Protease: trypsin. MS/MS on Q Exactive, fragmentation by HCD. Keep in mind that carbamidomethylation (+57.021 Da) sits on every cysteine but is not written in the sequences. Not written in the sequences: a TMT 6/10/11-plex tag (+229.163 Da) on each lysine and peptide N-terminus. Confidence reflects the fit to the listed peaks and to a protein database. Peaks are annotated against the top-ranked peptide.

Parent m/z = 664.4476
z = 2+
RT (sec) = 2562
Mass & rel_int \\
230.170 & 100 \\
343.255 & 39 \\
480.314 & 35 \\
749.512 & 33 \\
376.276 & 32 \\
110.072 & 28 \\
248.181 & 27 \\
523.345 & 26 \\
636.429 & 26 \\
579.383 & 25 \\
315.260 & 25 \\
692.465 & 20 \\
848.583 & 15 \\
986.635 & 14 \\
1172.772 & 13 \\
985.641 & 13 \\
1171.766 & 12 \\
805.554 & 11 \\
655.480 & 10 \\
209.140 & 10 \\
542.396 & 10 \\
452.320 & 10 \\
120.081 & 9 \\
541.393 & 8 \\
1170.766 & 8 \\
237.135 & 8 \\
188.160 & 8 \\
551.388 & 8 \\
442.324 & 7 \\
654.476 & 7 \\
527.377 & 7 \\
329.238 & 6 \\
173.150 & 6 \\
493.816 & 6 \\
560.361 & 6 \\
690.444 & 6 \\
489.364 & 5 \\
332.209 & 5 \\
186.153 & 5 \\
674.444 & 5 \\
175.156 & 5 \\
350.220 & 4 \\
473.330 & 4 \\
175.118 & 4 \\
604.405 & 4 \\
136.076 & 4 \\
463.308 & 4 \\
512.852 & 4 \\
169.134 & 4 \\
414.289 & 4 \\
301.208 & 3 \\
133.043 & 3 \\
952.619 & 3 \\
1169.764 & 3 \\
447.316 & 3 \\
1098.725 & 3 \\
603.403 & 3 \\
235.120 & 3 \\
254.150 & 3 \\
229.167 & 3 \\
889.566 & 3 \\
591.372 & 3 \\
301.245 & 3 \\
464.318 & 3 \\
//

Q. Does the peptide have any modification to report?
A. None.

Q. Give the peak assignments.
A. [(110.072, "H immonium"), (120.081, "F immonium"), (209.140, "HV-CO internal"), (230.170, "cleaved tag"), (237.135, "HV internal"), (315.260, "a1"), (343.255, "b1"), (350.220, "HVL internal"), (376.276, "y1"), (452.320, "a2"), (480.314, "b2"), (523.345, "y2"), (551.388, "a3"), (579.383, "b3"), (636.429, "y3"), (692.465, "b4"), (749.512, "y4"), (805.554, "b5"), (848.583, "y5"), (952.619, "b6"), (985.641, "y6")]

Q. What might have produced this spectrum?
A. {"LHVLLFK": "secure, 99%"}